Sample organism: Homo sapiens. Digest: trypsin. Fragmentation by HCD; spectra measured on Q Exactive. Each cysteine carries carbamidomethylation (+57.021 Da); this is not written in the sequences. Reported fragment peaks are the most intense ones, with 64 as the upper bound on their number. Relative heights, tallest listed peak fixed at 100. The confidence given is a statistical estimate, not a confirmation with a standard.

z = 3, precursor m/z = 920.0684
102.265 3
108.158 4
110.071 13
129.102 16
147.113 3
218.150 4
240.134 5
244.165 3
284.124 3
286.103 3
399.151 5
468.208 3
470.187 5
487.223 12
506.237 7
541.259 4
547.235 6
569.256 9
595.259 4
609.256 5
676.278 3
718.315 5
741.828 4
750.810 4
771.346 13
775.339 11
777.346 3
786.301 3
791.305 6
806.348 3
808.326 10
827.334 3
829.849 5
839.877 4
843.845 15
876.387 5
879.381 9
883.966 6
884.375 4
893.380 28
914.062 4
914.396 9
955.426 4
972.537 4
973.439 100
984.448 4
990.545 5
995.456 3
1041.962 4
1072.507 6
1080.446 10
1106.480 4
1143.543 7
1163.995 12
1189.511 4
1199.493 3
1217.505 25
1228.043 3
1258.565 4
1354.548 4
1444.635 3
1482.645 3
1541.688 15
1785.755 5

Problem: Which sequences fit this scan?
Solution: SSEKN(+0.98)EDFAAHPGEDAVPTGPDCQAK (0.99)

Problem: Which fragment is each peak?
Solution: y1 147.11, y2 218.15, y4 506.24, y6 718.32, y7 775.34, y8 876.39, y9 973.44, y9++ 487.22, y10 1072.51, y11 1143.54, y12 1258.57, y14 1444.64, y15 1541.69, y15++ 771.35, y16++ 839.88, y19++ 984.45, y20++ 1041.96, y21++ 1106.48, y22++ 1164.00, y23++ 1228.04, b5 547.24, b6 676.28, b7 791.31, b10 1080.45, b11 1217.51, b11++ 609.26, b14++ 750.81, b15++ 808.33, b16++ 843.85, b17 1785.76, b17++ 893.38, y1-H2O 129.10, y9-H2O 955.43, b3-H2O 286.10, b11-H2O 1199.49, b13-NH3 1354.55, b17-H2O++ 884.38, a11 1189.51, precursor-H2O+++ 914.06, precursor-NH3+++ 914.40, PGE internal 284.12, PGED internal 399.15, PTGPD internal 468.21, PGEDA internal 470.19, PGEDAV internal 569.26, H immonium 110.07

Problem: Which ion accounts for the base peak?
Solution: The ion observed at m/z 973.439 is y9. It represents the last 9 residues (PTGPDCQAK), charge 1+.

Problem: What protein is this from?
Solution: A-kinase anchor protein 12 (AKAP12, Q02952), residues 1457 to 1482.

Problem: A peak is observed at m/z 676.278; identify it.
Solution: The m/z 676.278 peak is b6, meaning the first 6 residues (SSEKNE), charge 1+.

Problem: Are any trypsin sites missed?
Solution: The sequence shows 1: after K4.